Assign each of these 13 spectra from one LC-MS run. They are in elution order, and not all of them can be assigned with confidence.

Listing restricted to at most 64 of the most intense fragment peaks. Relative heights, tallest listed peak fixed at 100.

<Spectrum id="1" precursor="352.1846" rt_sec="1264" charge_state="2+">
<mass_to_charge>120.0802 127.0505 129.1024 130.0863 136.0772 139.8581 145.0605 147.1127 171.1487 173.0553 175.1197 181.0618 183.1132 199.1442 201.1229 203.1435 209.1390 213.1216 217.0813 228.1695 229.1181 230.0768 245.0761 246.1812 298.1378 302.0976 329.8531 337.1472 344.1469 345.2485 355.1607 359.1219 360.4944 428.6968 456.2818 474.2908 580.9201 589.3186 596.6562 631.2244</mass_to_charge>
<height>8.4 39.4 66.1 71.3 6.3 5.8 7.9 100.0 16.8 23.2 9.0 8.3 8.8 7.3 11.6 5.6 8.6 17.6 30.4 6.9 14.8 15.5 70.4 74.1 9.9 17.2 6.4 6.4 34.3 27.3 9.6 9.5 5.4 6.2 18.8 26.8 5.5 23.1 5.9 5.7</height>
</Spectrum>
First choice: GGDEVVK
Confidence: near certain
Theoretical neutral mass: 702.3548 Da
Ions assigned: 147.1127 -> y1, 246.1812 -> y2, 130.0863 -> y1-NH3, 245.0761 -> DE internal, 129.1024 -> y1-H2O, 344.1469 -> DEV internal, 217.0813 -> DE-CO internal, 345.2485 -> y3, 474.2908 -> y4, 173.0553 -> GD internal, 589.3186 -> y5, 456.2818 -> y4-H2O, 302.0976 -> GDE internal, 171.1487 -> VV-CO internal, 230.0768 -> b3, 229.1181 -> EV internal, 201.1229 -> EV-CO internal, 359.1219 -> b4, 145.0605 -> GD-CO internal, 199.1442 -> VV internal, 228.1695 -> y2-H2O

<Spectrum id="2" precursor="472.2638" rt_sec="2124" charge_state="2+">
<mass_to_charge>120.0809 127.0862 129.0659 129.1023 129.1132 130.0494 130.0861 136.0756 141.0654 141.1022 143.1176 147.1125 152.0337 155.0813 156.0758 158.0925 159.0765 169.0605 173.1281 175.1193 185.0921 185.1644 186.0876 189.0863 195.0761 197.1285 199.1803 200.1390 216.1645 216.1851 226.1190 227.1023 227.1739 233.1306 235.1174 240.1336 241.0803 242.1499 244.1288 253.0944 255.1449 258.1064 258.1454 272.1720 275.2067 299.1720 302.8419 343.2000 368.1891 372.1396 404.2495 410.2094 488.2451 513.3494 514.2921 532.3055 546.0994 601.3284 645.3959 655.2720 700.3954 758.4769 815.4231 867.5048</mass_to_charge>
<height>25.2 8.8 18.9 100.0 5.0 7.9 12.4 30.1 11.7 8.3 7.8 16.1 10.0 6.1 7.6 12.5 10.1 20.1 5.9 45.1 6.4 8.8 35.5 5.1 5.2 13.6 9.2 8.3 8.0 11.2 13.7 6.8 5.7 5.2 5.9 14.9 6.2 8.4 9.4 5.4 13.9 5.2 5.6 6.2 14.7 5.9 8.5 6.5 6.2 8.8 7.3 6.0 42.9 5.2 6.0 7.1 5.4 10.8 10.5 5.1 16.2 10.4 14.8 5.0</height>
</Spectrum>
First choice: KDVIPSER
Confidence: near certain
Theoretical neutral mass: 942.5134 Da
Ions assigned: 175.1193 -> y1, 488.2451 -> y4, 700.3954 -> y6, 815.4231 -> y7, 226.1190 -> b2-H2O, 158.0925 -> y1-NH3, 601.3284 -> y5, 244.1288 -> b2, 227.1023 -> b2-NH3, 343.2000 -> b3, 129.1132 -> imm. R

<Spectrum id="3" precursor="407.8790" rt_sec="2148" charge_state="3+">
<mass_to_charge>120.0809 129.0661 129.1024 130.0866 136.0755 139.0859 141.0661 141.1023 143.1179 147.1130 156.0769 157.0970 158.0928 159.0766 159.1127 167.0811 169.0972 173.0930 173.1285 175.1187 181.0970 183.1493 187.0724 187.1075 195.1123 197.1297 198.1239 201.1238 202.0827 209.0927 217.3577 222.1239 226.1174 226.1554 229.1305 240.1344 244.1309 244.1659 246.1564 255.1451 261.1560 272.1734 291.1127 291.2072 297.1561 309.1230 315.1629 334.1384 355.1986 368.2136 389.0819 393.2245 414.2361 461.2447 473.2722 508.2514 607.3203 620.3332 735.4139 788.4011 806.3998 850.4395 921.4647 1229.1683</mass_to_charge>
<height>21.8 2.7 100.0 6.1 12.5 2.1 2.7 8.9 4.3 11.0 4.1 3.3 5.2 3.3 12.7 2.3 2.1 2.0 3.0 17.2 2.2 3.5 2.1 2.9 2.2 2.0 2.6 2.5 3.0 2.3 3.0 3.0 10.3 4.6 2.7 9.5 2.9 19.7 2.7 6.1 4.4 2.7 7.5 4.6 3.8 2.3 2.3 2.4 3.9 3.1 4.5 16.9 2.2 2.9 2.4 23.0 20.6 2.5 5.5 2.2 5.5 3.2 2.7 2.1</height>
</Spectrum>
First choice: GGSVADKVDFAR
Confidence: near certain
Theoretical neutral mass: 1220.6149 Da
Ions assigned: 508.2514 -> y4, 120.0809 -> imm. F, 607.3203 -> y5, 175.1187 -> y1, 393.2245 -> y3, 226.1174 -> GSV-H2O internal, 735.4139 -> y6, 158.0928 -> y1-NH3, 850.4395 -> y7, 368.2136 -> y6++, 202.0827 -> b3, 244.1309 -> GSV internal, 461.2447 -> y8++, 229.1305 -> y2-NH3, 246.1564 -> y2, 334.1384 -> DFA internal, 414.2361 -> VADK internal

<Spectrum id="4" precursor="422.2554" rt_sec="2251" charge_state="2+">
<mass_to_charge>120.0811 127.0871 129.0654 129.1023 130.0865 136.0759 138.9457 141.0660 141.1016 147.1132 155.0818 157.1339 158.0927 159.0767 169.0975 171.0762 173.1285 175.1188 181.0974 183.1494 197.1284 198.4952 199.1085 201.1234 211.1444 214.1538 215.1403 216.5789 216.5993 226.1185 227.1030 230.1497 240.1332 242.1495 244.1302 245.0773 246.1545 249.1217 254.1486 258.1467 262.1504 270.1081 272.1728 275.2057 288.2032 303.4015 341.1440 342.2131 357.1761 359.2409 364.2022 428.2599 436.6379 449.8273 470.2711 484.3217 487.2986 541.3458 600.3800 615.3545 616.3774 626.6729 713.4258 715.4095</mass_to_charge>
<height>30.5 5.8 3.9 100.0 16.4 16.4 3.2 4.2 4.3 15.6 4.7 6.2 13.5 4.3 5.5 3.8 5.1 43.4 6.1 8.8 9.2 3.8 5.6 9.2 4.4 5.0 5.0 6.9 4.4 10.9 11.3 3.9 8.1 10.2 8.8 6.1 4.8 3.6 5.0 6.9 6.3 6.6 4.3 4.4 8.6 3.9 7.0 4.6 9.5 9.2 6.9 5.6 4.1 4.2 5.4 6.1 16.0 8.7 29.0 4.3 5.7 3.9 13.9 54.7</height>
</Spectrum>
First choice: KDIQLAR
Confidence: near certain
Theoretical neutral mass: 842.4974 Da
Ions assigned: 715.4095 -> y6, 175.1188 -> y1, 600.3800 -> y5, 487.2986 -> y4, 158.0927 -> y1-NH3, 227.1030 -> b2-NH3, 226.1185 -> b2-H2O, 357.1761 -> DIQ internal, 359.2409 -> y3, 244.1302 -> b2, 470.2711 -> y4-NH3, 246.1545 -> y2, 342.2131 -> y3-NH3

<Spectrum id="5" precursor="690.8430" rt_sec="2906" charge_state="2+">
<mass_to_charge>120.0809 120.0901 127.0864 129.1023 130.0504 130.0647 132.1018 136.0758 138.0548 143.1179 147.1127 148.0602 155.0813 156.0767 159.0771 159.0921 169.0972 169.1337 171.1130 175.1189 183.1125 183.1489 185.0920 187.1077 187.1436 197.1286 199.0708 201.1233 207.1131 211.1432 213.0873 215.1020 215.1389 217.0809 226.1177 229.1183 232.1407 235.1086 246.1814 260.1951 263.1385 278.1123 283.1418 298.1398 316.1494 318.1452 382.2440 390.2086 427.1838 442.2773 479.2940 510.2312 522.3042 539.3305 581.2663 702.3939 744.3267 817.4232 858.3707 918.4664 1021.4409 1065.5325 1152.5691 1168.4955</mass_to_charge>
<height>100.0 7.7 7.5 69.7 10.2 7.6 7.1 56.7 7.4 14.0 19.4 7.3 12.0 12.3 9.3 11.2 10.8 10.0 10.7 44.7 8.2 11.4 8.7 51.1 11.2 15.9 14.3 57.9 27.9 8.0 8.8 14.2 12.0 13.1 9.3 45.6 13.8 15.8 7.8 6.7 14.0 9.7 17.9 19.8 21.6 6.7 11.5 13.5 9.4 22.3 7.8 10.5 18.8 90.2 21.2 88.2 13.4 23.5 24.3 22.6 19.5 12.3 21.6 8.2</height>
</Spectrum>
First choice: VESFTDYPPLGR
Confidence: near certain
Theoretical neutral mass: 1379.6721 Da
Ions assigned: 120.0809 -> imm. F, 539.3305 -> y5, 702.3939 -> y6, 201.1233 -> a2, 136.0758 -> imm. Y, 229.1183 -> b2, 175.1189 -> y1, 207.1131 -> SF-CO internal, 817.4232 -> y7, 918.4664 -> y8, 442.2773 -> y4, 1152.5691 -> y10, 316.1494 -> b3, 298.1398 -> b3-H2O, 522.3042 -> y5-NH3, 235.1086 -> SF internal, 199.0708 -> ES-H2O internal, 143.1179 -> LG-CO internal, 232.1407 -> y2, 217.0809 -> ES internal, 1065.5325 -> y9, 183.1489 -> PL-CO internal, 171.1130 -> LG internal, 211.1432 -> PL internal

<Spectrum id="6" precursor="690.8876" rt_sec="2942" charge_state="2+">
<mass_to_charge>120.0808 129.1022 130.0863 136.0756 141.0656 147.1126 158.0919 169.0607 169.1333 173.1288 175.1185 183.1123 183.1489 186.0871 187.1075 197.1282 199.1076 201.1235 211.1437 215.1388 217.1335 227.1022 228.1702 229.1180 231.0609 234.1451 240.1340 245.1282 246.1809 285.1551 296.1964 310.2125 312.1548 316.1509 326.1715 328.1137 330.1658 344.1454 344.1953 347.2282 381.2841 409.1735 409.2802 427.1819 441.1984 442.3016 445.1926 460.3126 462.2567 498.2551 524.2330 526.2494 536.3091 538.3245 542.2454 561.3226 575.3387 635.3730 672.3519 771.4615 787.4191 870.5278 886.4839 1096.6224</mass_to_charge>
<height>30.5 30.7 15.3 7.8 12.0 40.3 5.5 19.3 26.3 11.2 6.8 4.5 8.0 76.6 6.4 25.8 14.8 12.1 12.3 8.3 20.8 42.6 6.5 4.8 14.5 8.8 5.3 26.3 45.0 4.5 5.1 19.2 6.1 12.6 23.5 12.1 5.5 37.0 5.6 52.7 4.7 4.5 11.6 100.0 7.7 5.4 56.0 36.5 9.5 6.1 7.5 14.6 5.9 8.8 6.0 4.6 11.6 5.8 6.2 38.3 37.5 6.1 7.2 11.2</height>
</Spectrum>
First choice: ANVPEVPLVVESK
Confidence: near certain
Theoretical neutral mass: 1379.7660 Da
Ions assigned: 186.0871 -> b2, 147.1126 -> y1, 771.4615 -> y7, 129.1022 -> y1-H2O, 326.1715 -> VPE internal, 169.0607 -> b2-NH3, 310.2125 -> VPL internal, 130.0863 -> y1-NH3, 316.1509 -> VES internal, 409.2802 -> VPLV internal, 1096.6224 -> y10, 462.2567 -> y4, 538.3245 -> PLVVE internal, 234.1451 -> y2, 870.5278 -> y8, 536.3091 -> PEVPL internal, 635.3730 -> PEVPLV internal, 158.0919 -> a2, 561.3226 -> y5, 285.1551 -> b3

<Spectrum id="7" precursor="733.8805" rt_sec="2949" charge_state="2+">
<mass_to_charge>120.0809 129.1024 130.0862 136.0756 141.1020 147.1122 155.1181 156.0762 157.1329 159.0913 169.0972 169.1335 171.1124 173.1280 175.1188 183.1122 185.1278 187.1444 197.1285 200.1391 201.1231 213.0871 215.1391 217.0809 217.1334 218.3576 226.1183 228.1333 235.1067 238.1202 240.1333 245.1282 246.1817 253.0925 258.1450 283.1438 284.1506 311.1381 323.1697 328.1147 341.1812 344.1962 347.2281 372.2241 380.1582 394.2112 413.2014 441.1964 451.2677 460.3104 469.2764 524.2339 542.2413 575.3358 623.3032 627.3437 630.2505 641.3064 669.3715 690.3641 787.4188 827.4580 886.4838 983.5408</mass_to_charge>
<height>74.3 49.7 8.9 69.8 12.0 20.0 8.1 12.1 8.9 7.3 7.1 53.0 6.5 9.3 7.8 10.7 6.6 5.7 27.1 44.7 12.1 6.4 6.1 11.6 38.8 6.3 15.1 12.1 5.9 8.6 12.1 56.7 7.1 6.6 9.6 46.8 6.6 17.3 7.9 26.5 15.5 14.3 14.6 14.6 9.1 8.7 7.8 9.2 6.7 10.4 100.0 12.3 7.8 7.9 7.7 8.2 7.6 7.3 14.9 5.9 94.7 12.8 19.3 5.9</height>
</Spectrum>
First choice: YFSEISLGTPPQK
Confidence: near certain
Theoretical neutral mass: 1465.7453 Da
Ions assigned: 469.2764 -> y4, 120.0809 -> imm. F, 136.0756 -> imm. Y, 129.1024 -> y1-H2O, 283.1438 -> a2, 147.1122 -> y1, 311.1381 -> b2, 372.2241 -> y3, 827.4580 -> y8, 258.1450 -> y2-NH3, 380.1582 -> b3-H2O, 130.0862 -> y1-NH3, 627.3437 -> y6, 323.1697 -> PPQ internal, 451.2677 -> y4-H2O

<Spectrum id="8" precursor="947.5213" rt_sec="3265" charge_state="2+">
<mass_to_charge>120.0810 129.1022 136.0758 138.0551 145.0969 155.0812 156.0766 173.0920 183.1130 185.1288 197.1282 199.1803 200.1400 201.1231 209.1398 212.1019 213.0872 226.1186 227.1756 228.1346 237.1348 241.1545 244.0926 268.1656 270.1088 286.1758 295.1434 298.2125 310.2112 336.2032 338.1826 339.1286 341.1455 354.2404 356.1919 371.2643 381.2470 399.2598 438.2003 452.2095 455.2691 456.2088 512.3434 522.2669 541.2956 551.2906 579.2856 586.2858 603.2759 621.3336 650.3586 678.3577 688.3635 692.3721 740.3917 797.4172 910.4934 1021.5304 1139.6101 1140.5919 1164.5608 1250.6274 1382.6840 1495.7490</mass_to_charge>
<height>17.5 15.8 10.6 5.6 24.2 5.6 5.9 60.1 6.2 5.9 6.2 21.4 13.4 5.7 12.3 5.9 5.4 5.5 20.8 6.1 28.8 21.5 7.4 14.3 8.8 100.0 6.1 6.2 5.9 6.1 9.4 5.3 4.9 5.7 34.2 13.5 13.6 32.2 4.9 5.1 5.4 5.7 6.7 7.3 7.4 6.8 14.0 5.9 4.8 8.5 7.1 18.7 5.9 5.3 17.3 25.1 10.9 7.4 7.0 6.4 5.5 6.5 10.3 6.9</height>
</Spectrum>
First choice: TALLLDQTQLGPSTVHVT
Confidence: near certain
Theoretical neutral mass: 1893.0207 Da
Ions assigned: 286.1758 -> b3, 173.0920 -> b2, 356.1919 -> y3, 399.2598 -> b4, 237.1348 -> VH internal, 797.4172 -> y8, 145.0969 -> a2, 199.1803 -> LL-CO internal, 227.1756 -> LL internal, 740.3917 -> y7, 268.1656 -> b3-H2O, 381.2470 -> b4-H2O, 371.2643 -> a4, 209.1398 -> VH-CO internal, 910.4934 -> y9, 1382.6840 -> y13, 338.1826 -> y3-H2O, 621.3336 -> PSTVHV internal, 1021.5304 -> y10-NH3, 244.0926 -> DQ internal, 522.2669 -> PSTVH internal, 1139.6101 -> y11, 512.3434 -> b5, 1250.6274 -> y12-NH3, 298.2125 -> ALL internal, 336.2032 -> VHV internal, 185.1288 -> AL internal, 201.1231 -> y2-H2O, 155.0812 -> b2-H2O

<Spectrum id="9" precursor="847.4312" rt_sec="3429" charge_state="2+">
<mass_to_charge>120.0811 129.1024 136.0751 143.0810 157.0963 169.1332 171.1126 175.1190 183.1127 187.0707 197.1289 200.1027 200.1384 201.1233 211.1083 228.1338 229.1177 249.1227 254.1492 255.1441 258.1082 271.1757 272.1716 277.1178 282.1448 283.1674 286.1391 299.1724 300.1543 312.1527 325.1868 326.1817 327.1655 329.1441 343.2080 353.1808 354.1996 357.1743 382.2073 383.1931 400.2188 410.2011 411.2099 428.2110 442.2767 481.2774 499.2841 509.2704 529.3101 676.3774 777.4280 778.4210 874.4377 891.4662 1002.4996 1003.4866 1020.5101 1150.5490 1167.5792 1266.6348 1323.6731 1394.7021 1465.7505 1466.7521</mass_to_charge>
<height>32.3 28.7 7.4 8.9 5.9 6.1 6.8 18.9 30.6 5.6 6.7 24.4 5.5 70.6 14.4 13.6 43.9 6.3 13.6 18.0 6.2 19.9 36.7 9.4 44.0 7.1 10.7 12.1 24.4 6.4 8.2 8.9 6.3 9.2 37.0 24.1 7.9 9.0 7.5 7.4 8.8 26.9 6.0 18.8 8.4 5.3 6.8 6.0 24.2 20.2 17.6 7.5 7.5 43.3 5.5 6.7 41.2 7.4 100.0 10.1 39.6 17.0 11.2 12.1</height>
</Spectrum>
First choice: EVAAGVFENTFSVAPR
Confidence: likely
Ions assigned: 1167.5792 -> y10, 201.1233 -> a2, 282.1448 -> b3-H2O, 229.1177 -> b2, 891.4662 -> y8, 1020.5101 -> y9, 1323.6731 -> y12, 343.2080 -> y3, 272.1716 -> y2, 120.0811 -> imm. F, 129.1024 -> GV-CO internal, 410.2011 -> b5-H2O, 300.1543 -> b3, 200.1027 -> AAG internal, 529.3101 -> y5, 353.1808 -> b4-H2O, 676.3774 -> y6, 175.1190 -> y1, 428.2110 -> b5, 255.1441 -> y2-NH3, 777.4280 -> y7, 1394.7021 -> y13, 211.1083 -> b2-H2O, 228.1338 -> AGV internal, 1466.7521 -> y14 M+1, 299.1724 -> VAAG internal, 1465.7505 -> y14, 1266.6348 -> y11, 277.1178 -> FE internal, 326.1817 -> y3-NH3, 143.0810 -> AA internal, 400.2188 -> a5, 442.2767 -> y4, 874.4377 -> y8-NH3, 1150.5490 -> y10-NH3, 171.1126 -> VA internal, 1003.4866 -> y9-NH3, 249.1227 -> TF internal, 509.2704 -> b6-H2O, 157.0963 -> GV internal, 1002.4996 -> y9-H2O

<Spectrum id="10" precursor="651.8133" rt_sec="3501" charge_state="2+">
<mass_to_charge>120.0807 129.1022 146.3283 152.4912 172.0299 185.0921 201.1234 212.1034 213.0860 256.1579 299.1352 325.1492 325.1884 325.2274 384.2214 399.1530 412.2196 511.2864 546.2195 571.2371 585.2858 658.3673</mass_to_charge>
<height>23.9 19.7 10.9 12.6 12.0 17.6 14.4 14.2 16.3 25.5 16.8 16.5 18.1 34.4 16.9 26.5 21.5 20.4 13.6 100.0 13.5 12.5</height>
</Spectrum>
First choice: SPNIVFPDADLD
Confidence: very likely
Theoretical neutral mass: 1301.6139 Da
Ions assigned: 399.1530 -> PDAD internal, 120.0807 -> imm. F, 412.2196 -> b4, 511.2864 -> b5, 325.1884 -> PNI internal, 185.0921 -> b2, 384.2214 -> a4, 299.1352 -> b3

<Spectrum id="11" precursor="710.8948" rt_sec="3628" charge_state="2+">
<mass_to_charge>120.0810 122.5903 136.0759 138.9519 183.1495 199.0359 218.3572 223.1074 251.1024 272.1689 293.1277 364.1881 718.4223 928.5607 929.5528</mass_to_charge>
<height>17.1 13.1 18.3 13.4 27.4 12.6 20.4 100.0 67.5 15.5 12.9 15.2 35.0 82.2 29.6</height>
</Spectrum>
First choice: SYIEPISFIVPR
Confidence: very likely
Theoretical neutral mass: 1419.7762 Da
Ions assigned: 223.1074 -> a2, 928.5607 -> y8, 251.1024 -> b2, 718.4223 -> y6, 136.0759 -> imm. Y, 120.0810 -> imm. F, 272.1689 -> y2, 364.1881 -> b3

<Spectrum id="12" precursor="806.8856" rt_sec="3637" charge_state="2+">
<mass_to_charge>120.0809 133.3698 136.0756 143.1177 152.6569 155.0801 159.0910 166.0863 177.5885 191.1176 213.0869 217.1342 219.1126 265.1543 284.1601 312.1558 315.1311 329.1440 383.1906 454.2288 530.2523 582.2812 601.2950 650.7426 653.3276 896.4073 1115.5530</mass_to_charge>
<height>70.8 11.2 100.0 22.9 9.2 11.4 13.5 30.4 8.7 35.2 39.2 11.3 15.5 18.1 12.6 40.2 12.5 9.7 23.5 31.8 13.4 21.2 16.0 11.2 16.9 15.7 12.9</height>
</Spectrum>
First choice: AFPDVAAQAENYAVF
Confidence: very likely
Theoretical neutral mass: 1611.7569 Da
Ions assigned: 136.0756 -> imm. Y, 120.0809 -> imm. F, 312.1558 -> PDV internal, 213.0869 -> PD internal, 191.1176 -> a2, 454.2288 -> PDVAA internal, 166.0863 -> y1, 383.1906 -> PDVA internal, 265.1543 -> y2, 601.2950 -> b6, 219.1126 -> b2, 315.1311 -> AEN internal, 329.1440 -> QAE internal

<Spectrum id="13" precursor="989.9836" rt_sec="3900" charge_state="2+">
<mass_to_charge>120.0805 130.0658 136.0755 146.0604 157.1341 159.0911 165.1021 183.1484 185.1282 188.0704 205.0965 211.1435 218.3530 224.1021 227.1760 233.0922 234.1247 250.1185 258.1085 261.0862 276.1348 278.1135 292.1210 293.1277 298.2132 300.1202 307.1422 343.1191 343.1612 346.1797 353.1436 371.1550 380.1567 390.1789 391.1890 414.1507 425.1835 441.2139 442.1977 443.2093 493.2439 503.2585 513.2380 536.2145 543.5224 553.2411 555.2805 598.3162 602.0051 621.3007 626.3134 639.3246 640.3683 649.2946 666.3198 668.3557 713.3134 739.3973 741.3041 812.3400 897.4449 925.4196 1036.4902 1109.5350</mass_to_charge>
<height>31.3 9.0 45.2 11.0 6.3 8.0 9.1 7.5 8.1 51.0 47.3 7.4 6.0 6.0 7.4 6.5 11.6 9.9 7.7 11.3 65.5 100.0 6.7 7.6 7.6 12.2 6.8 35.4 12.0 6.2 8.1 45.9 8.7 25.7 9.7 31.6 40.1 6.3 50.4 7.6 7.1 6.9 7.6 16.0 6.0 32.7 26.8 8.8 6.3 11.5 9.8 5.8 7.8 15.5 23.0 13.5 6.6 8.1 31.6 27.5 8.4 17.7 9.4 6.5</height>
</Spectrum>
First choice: YNFQIPSDAPSGEALLAW
Confidence: likely
Ions assigned: 278.1135 -> b2, 276.1348 -> y2, 205.0965 -> y1, 371.1550 -> PSDA internal, 136.0755 -> imm. Y, 425.1835 -> b3, 553.2411 -> b4, 120.0805 -> imm. F, 555.2805 -> PSGEAL internal, 390.1789 -> NFQ internal, 666.3198 -> b5, 536.2145 -> b4-NH3, 649.2946 -> b5-NH3, 300.1202 -> PSD internal, 261.0862 -> b2-NH3, 250.1185 -> a2, 1036.4902 -> b9, 185.1282 -> AL internal, 159.0911 -> imm. W, 258.1085 -> GEA internal, 298.2132 -> ALL internal, 183.1484 -> IP-CO internal, 227.1760 -> LL internal, 211.1435 -> IP internal, 503.2585 -> NFQI internal, 157.1341 -> AL-CO internal

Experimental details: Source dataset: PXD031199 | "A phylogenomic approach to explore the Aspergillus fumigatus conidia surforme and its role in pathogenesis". Digestion was done with trypsin. Analysis was carried out on Q Exactive HF.